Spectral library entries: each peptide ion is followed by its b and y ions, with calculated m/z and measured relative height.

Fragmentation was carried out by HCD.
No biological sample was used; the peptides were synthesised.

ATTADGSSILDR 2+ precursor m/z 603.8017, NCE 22
173.092 47 b2
175.119 7 y1
274.140 11 b3
290.146 16 y2
345.177 19 b4
403.230 21 y3
431.717 2 y8++
460.204 28 b5
467.235 4 y9++
516.314 12 y4
517.225 4 b6
517.759 100 y10++
568.283 19 y11++
603.346 42 y5
690.378 17 y6
691.289 1 b8
747.400 53 y7
804.373 2 b9
862.427 77 y8
917.457 2 b10
933.464 36 y9
1032.484 1 b11
1034.511 33 y10

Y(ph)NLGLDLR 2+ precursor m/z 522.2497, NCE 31
175.119 12 y1
288.203 66 y2
358.080 67 b2
403.230 27 y3
471.164 16 b3
516.314 18 y4
528.185 3 b4
573.336 100 y5
641.269 1 b5
686.420 49 y6
800.462 8 y7

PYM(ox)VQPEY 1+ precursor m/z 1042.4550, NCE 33
261.123 22 b2
408.159 100 b3
507.227 36 b4
536.235 5 y4
635.286 21 b5
732.339 1 b6
861.381 1 b7

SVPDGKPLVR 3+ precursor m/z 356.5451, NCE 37
175.119 59 y1
187.108 8 b2
242.666 6 y4++
274.187 14 y2
284.160 3 b3
387.271 14 y3
392.737 4 y7++
441.264 1 y8++
484.324 100 y4
612.419 4 y5
669.441 33 y6
784.468 28 y7

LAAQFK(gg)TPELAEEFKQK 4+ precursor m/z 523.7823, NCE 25
147.113 3 y1
185.128 25 b2
256.166 4 b3
275.171 1 y2
275.671 2 y4++
340.192 3 y5++
384.224 6 b4
387.219 3 b6++
403.266 1 y3
404.714 1 y6++
406.884 31 y10+++
437.743 7 b7++
440.232 3 y7++
440.566 4 y11+++
486.269 2 b8++
496.774 7 y8++
521.279 6 y12+++
531.293 7 b5
550.335 4 y4
550.790 1 b9++
561.295 5 y9++
570.302 14 y13+++
609.822 100 y10++
612.988 6 y14+++
636.667 50 y15+++
649.339 1 b16+++
660.346 73 y11++
679.377 4 y5
773.430 3 b6
781.415 7 y12++
808.420 6 y6
854.949 18 y13++
874.478 5 b7
879.457 5 y7
918.978 1 y14++
992.541 3 y8
1218.636 1 y10

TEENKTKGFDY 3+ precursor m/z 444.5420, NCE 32
182.081 100 y1
231.098 68 b2
297.108 32 y2
360.140 6 b3
429.721 4 y7++
444.725 12 b8++
486.743 11 y8++
518.259 2 b9++
551.264 6 y9++
575.772 16 b10++
602.278 4 b5
615.786 11 y10++
629.293 11 y5
703.326 3 b6
730.341 17 y6
831.421 1 b7
858.436 6 y7
888.442 2 b8
972.479 4 y8

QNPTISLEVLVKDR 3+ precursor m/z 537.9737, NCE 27
175.119 10 y1
243.109 15 b2
290.146 3 y2
315.700 5 y5++
365.235 8 y6++
418.241 7 y3
429.756 4 y7++
486.298 5 y8++
517.309 12 y4
529.814 41 y9++
586.356 23 y10++
630.393 15 y5
636.880 18 y11++
685.406 100 y12++
719.401 2 b13++
729.462 7 y6
742.428 5 y13++
858.504 10 y7
971.588 3 y8
1058.620 6 y9
1171.704 2 y10

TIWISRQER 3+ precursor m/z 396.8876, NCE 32
175.119 34 y1
215.139 8 b2
304.162 2 y2
338.180 5 y5++
394.722 18 y6++
432.220 4 y3
487.762 100 y7++
544.304 6 y8++
675.353 2 y5

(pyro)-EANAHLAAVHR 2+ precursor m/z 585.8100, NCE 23
175.119 42 y1
297.119 19 b3
312.178 36 y2
368.156 7 b4
402.235 58 y7++
411.246 28 y3
437.754 15 y8++
482.283 45 y4
494.775 12 y9++
505.215 80 b5
553.320 100 y5
618.299 66 b6
666.405 88 y6
689.337 32 b7
760.374 24 b8
803.464 25 y7
859.442 28 b9
996.501 23 b10

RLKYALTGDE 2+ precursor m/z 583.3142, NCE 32
148.060 81 y1
263.087 70 y2
270.192 7 b2
320.109 18 y3
373.240 8 b6++
398.287 25 b3
421.157 48 y4
423.763 11 b7++
452.274 23 b8++
509.788 92 b9++
561.351 22 b4
632.388 64 b5
745.472 100 b6
846.520 24 b7
903.541 24 b8
1018.568 30 b9

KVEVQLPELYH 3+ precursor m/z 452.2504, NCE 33
156.077 100 y1
228.171 3 b2
292.674 6 b5++
319.140 42 y2
329.663 61 y5++
357.213 14 b3
386.205 1 y6++
432.224 20 y3
450.235 1 y7++
456.282 36 b4
561.267 16 y4
584.340 37 b5
658.320 52 y5
697.424 6 b6
771.404 2 y6